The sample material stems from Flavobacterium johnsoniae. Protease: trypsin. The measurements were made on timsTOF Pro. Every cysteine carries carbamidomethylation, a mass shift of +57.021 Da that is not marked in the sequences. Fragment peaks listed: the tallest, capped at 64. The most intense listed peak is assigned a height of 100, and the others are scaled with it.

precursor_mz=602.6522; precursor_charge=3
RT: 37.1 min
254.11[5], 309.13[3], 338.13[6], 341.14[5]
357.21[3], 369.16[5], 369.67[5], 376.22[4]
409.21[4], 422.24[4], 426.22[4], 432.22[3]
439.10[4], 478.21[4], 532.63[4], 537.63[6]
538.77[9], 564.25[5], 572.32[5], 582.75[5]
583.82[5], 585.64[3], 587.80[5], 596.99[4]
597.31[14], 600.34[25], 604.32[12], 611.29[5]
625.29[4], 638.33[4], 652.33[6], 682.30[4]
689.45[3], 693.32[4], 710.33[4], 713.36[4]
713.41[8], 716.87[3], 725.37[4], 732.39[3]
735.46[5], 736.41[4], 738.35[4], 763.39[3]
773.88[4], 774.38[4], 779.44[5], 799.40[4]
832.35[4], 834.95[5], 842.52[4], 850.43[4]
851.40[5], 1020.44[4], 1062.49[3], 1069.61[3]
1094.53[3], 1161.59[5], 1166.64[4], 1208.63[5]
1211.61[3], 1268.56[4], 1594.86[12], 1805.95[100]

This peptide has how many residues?
Peptide length = 16 residues.

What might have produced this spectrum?
  HNGSVQNIDKIPQDLK	99%

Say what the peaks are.
600.34 → y5
713.41 → y6
357.21 → y6(2+)
1069.61 → y9
834.95 → y15(2+)
309.13 → b3
369.16 → b7(2+)
850.43 → b8
652.33 → b12(2+)
773.88 → b14(2+)
1166.64 → y10-17
583.82 → y10-17(2+)
478.21 → b5-17
538.77 → b10-17(2+)
596.99 → precursor-17(3+)
1805.95 → precursor
341.14 → internal PQD
774.38 → b14(2+) isotope

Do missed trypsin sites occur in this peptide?
Missed cleavage count: 1; located after K10.